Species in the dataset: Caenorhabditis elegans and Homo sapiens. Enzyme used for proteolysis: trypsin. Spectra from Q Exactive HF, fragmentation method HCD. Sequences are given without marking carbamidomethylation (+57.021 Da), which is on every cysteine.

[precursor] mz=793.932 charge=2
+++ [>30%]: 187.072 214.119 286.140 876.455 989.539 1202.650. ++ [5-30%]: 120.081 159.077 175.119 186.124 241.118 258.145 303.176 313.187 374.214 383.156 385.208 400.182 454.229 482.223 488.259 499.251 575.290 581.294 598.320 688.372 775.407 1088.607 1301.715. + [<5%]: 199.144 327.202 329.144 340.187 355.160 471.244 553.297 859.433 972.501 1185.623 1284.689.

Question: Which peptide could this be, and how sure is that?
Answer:
- DAVVNVITSISNAQR (firm, 99%)

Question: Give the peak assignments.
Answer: 175.119: y1, 303.176: y2, 374.214: y3, 488.259: y4, 575.290: y5, 688.372: y6, 775.407: y7, 876.455: y8, 989.539: y9, 1088.607: y10, 1202.650: y11, 1301.715: y12, 187.072: b2, 286.140: b3, 385.208: b4, 499.251: b5, 598.320: b6, 1284.689: b13, 859.433: y8-NH3, 1185.623: y11-NH3, 482.223: b5-NH3, 581.294: b6-NH3, 159.077: a2, 258.145: a3, 186.124: VN-CO internal, 199.144: VV internal, 214.119: VN internal, 313.187: VVN internal, 327.202: NVI internal

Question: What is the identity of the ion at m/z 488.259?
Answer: The peak at m/z 488.259 is y4: the last 4 residues (NAQR), charge 1+.